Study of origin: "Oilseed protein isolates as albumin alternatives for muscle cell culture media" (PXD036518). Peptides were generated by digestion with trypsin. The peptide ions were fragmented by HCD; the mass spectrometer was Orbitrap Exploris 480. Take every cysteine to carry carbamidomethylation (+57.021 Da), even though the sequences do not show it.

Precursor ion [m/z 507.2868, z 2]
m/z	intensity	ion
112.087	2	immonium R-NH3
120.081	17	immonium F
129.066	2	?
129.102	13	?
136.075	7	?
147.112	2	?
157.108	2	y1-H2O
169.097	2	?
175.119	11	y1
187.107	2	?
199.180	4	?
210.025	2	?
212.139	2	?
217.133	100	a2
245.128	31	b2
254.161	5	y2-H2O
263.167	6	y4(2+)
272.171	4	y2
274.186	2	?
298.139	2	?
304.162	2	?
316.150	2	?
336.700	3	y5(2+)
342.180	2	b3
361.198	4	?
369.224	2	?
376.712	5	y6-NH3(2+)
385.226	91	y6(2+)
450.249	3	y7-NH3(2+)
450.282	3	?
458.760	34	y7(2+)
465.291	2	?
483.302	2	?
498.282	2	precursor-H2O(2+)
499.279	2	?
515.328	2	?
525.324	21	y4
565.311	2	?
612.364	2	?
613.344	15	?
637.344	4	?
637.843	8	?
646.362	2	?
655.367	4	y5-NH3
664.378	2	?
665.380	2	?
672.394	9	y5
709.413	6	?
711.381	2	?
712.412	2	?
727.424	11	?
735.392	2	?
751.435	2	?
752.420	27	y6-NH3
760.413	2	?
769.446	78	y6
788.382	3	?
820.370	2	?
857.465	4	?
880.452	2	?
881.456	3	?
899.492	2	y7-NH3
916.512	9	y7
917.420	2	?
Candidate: PFPFPRPR (99%)
Mods: none
Elemental formula: C50H72N14O9
Monoisotopic mass: 1012.5607 Da
Precursor mass error: -1.6 ppm
Bonds covered: 6 of 7
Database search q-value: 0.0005
Observed mass: 1012.559 Da
Order not fixed by the main ion series: P5-R6